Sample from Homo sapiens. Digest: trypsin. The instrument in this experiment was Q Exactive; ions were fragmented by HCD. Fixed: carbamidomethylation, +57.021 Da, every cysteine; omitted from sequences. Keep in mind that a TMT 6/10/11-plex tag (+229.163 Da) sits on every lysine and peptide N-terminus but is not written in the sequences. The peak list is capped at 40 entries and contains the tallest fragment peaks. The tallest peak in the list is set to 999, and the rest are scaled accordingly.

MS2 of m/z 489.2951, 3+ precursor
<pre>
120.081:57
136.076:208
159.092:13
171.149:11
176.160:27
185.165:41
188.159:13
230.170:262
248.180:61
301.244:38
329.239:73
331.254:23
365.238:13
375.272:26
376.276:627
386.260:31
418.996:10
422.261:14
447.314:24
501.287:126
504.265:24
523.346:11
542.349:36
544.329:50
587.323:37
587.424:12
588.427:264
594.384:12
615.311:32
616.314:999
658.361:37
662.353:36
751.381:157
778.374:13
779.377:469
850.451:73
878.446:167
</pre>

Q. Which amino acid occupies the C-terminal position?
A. K = lysine.

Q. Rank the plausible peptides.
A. VGDDYVVLK
Certainty: 0.99
Not ruled out: -

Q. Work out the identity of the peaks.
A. [(136.08, "imm(Y)"), (230.17, "whole tag"), (301.24, "a1"), (329.24, "b1"), (376.28, "y1"), (386.26, "b2"), (501.29, "b3"), (588.43, "y3"), (616.31, "b4"), (751.38, "a5"), (779.38, "b5"), (850.45, "a6"), (878.45, "b6")]

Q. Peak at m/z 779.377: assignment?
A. The ion at m/z 779.377 is b5, corresponding to the first 5 residues (VGDDY), charge 1+.

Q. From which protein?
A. Matrix-remodeling-associated protein 5 (MXRA5, Q9NR99), residues 2227 to 2235.

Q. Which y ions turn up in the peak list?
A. y1 and y3.

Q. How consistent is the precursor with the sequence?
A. Error in ppm: +2.8 (calculated m/z 489.2937).